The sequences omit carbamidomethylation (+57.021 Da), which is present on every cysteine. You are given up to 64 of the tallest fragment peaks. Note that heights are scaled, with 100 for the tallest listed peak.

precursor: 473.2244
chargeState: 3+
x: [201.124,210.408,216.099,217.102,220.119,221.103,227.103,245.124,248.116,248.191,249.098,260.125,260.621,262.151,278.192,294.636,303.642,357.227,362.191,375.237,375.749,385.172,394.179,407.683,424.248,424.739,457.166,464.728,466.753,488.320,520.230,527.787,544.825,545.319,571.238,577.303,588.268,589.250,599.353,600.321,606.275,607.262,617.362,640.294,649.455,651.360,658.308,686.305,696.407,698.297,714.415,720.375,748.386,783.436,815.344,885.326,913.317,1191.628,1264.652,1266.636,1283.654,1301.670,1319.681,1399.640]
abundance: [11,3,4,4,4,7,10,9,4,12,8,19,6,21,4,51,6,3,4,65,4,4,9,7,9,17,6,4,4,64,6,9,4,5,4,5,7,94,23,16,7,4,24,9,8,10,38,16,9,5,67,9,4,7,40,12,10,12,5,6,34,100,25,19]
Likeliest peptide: QHRDS[Phospho]PEILSR, probability 0.99
PTMs: phosphorylation on S5; Chemical formula: C55H93N20O22P; Matched intensity: 37%; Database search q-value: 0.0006; Organism: Homo sapiens; Stretches of unproven order: Q1-S5, S10-R11
Fragment assignments:
| m/z | ion |
|---|---|
| 245.12 | y2-NH3 |
| 248.12 | b2-H2O |
| 249.10 | b2-NH3 |
| 260.13 | b4-H2O²⁺ |
| 260.62 | b4-NH3²⁺ |
| 262.15 | y2 |
| 303.64 | b5-H3PO4²⁺ |
| 357.23 | y3-H2O |
| 375.24 | y3 |
| 457.17 | b7-NH3²⁺ |
| 488.32 | y4 |
| 520.23 | b4-NH3 |
| 527.79 | y9-H3PO4²⁺ |
| 599.35 | y5-H2O |
| 606.28 | b5-H3PO4 |
| 617.36 | y5 |
| 696.41 | y6-H2O |
| 714.42 | y6 |
| 783.44 | y7-H3PO4 |
| 913.32 | b7-NH3 |
| 1191.63 | y10-H3PO4 |

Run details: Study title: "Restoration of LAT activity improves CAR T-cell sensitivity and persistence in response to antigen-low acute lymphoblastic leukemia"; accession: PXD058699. Source organism: Homo sapiens. The proteins were cleaved with trypsin. The spectra were recorded on Q Exactive HF-X. Fragment peaks have been charge-reduced to 1+ wherever their charge could be determined.